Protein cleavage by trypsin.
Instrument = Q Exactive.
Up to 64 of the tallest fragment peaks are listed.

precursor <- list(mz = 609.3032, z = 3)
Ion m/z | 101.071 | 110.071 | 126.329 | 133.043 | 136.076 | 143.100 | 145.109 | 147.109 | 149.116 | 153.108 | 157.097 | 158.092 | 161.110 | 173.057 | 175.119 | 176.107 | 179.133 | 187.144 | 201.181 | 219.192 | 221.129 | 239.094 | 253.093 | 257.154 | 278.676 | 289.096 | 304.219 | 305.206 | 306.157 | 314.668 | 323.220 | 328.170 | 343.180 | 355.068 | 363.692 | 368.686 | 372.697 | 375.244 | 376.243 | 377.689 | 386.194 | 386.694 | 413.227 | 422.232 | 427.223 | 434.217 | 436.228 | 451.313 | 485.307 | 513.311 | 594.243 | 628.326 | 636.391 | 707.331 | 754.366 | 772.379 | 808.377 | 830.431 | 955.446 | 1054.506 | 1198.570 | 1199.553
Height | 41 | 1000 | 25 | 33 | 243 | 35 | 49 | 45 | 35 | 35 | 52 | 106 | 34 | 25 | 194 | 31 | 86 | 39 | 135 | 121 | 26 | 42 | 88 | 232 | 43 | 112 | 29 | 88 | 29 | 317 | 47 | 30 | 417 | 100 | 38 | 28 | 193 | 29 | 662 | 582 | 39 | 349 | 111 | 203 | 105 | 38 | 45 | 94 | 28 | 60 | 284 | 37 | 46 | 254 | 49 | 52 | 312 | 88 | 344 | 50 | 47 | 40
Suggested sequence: [iTRAQ8plex]-AHDGSVFTLC[Carbamidomethyl]QMR [firm, 99%]
Modifications: an iTRAQ 8-plex tag on the N-terminus and carbamidomethylation on C10
Monoisotopic mass: 1824.8918 Da
Matched intensity: 72%
Bond coverage: 12 of 12
Precursor neutral mass: 1824.888 Da
Order taken from the database: none
Annotation: 101.07 imm(Q), 110.07 imm(H), 133.04 imm(C(cam)), 158.09 y1-NH3, 175.12 y1, 253.09 internal-HD, 257.15 b2++, 289.10 internal-C[Carbamidomethyl]Q, 306.16 y2, 314.67 b3++, 343.18 b4++, 376.24 b1, 377.69 b5-H2O++, 386.69 b5++, 427.22 b6-H2O++, 434.22 y3, 436.23 b6++, 485.31 a2, 513.31 b2, 594.24 y4, 628.33 b3, 707.33 y5, 754.37 b5-H2O, 772.38 b5, 808.38 y6, 955.45 y7, 1054.51 y8, 1198.57 y10